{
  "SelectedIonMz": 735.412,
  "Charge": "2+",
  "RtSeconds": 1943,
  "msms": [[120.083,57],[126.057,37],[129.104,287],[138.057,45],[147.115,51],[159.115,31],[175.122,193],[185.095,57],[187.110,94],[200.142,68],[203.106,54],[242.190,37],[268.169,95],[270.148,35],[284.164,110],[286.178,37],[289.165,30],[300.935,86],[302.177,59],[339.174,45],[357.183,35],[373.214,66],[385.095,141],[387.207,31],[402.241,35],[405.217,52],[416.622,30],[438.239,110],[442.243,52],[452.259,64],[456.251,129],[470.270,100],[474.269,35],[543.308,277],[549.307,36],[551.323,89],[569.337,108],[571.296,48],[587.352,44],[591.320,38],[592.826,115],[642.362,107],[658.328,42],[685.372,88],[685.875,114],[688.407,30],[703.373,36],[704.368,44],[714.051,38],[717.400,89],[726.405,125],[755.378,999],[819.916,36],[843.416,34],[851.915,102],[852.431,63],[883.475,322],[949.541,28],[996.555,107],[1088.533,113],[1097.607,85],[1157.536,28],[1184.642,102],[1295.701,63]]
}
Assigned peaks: 175.122 = y1, 387.207 = y3, 571.296 = y5, 658.328 = y6, 755.378 = y7, 883.475 = y8, 442.243 = y8++, 996.555 = y9, 1097.607 = y10, 549.307 = y10++, 1184.642 = y11, 592.826 = y11++, 642.362 = y12++, 685.875 = y13++, 187.110 = b2, 286.178 = b3, 373.214 = b4, 474.269 = b5, 587.352 = b6, 1295.701 = b13, 268.169 = b3-H2O, 456.251 = b5-H2O, 569.337 = b6-H2O, 159.115 = a2, 726.405 = precursor-H2O++, 185.095 = int. PS, 242.190 = int. IK, 284.164 = int. STI-H2O, 302.177 = int. STI
Proposed sequence: VSVSTIKPSPSPDR
Probability: 0.99
Lower-ranked matches: n/a
Mods: none
Calculated mass: 1468.7886 Da
Bonds covered: 11 of 13
Neutral mass: 1468.809 Da

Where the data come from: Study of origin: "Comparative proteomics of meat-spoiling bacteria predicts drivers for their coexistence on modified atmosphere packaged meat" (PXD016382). The protease used was trypsin. MS/MS on Q Exactive HF-X, fragmentation by HCD.